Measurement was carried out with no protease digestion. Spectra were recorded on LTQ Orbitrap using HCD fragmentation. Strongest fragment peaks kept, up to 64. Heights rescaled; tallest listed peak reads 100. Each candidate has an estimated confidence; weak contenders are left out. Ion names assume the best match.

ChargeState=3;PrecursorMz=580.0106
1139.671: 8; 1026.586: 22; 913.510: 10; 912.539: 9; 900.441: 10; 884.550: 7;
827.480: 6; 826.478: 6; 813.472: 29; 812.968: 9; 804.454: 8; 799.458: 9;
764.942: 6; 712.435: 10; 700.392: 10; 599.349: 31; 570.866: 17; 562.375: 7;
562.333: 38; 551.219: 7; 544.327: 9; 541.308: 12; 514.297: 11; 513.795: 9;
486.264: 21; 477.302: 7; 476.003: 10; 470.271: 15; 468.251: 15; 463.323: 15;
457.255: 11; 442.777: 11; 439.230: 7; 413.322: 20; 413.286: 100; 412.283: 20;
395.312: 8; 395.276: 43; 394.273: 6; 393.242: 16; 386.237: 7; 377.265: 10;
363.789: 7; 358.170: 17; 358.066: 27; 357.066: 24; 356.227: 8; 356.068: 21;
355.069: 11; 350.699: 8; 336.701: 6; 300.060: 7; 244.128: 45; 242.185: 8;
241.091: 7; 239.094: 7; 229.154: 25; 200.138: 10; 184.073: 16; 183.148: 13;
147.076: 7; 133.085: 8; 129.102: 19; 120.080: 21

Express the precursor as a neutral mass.
M = (m/z − 1.00728) × 3 = 1737.010 Da.

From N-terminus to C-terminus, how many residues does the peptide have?
Peptide length = 14 residues.

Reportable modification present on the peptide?
No modification to report.

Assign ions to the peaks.
120.08	immonium F
147.08	y1
183.15	a2
244.13	y2
356.23	int. LKN
358.17	y3
486.26	y4
513.80	b8++
514.30	b8++ isotope
599.35	y5
700.39	int. PLRFW
712.44	y6
799.46	int. PLRFWV
804.45	y13-NH3++
812.97	y13++
813.47	b6
826.48	y7
827.48	y7 isotope
884.55	a7
912.54	b7
1026.59	b8
1139.67	b9

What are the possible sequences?
1. LPLRFWVNILKNPQ - 99%